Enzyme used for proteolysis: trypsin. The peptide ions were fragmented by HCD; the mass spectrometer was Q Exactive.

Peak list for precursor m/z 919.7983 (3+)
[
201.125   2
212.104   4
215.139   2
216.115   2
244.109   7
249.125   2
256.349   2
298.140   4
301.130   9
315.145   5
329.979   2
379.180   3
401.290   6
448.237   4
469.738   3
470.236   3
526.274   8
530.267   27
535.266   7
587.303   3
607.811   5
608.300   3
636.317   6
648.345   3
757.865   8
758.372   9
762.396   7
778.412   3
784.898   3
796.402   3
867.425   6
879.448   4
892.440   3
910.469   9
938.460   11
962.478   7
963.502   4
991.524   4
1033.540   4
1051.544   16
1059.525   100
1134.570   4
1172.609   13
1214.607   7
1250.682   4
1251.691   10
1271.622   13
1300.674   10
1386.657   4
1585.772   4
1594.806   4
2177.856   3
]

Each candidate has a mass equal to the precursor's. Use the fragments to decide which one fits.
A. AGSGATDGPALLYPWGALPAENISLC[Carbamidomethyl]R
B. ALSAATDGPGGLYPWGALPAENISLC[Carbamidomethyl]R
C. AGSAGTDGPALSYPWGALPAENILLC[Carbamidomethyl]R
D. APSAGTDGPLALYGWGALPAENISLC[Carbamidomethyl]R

Option D, APSAGTDGPLALYGWGALPAENISLC[Carbamidomethyl]R. Matches among the b and y ions: 11 for A, 11 for B, 2 for C and 16 for D.

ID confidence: secure, 98%
Fragment assignments: 1059.525 -> y9+ | 530.267 -> y9++ | 1051.544 -> b12+ | 1271.622 -> b14+ | 1172.609 -> y10+ | 938.460 -> b11+ | 1300.674 -> y12+ | 910.469 -> y16++ | 301.130 -> internal GWG | 1214.607 -> b13+ | 535.266 -> y4+ | 962.478 -> y8+ | 244.109 -> internal GW | 762.396 -> y6+ | 867.425 -> b10+ | 315.145 -> internal WGA | 1585.772 -> b17+ | 1033.540 -> b12-H2O+ | 298.140 -> internal PAE | 448.237 -> y3+ | 648.345 -> y5+ | 216.115 -> internal GW-CO | 201.125 -> internal IS